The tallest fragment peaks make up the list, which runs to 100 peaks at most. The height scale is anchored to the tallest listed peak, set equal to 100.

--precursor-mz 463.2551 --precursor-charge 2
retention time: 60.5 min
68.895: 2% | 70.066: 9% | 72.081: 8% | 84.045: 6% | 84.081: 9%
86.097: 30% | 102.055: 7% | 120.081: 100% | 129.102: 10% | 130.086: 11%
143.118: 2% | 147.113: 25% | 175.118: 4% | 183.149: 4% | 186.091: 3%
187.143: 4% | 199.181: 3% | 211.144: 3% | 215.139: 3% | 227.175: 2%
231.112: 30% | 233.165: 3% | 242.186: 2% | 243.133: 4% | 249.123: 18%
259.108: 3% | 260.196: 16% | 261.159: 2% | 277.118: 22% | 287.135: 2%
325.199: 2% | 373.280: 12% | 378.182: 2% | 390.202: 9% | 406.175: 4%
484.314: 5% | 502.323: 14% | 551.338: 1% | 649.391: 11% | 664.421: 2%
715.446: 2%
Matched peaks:
147.113 y1 +K
260.196 y2 +L
373.280 y3 +L
502.323 y4 +E
649.391 y5 +F
325.199 y5++
277.118 b2 +EF
129.102 y1-H2O
130.086 y1-NH3
242.186 y2-H2O
484.314 y4-H2O
259.108 b2-H2O
406.175 b3-H2O
102.055 a1
249.123 a2
199.181 int. LL-CO
215.139 int. EL-CO
227.175 int. LL
243.133 int. EL
390.202 int. FEL
84.045 E-H2O immonium
84.081 K-NH3 immonium
86.097 L/I immonium
120.081 F immonium
Possible sequences:
* EFFELLK (99%)
Elemental formula: C46H68N8O12
Explained intensity: 80%
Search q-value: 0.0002
Source protein: Clathrin/coatomer adaptor adaptin-like N-terminal domain-containing protein (PTTT1_LOCUS17244, A0A8J9X3R0)
Neutral mass: 924.496 Da
Residues the ladder does not order: E1-F2

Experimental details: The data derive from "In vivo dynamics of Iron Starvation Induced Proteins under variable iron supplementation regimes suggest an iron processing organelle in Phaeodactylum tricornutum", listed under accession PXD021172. Sampled organism(s): Phaeodactylum tricornutum. Experimental condition: material: cells. Proteins were digested with trypsin. Which instrument? Q Exactive Plus.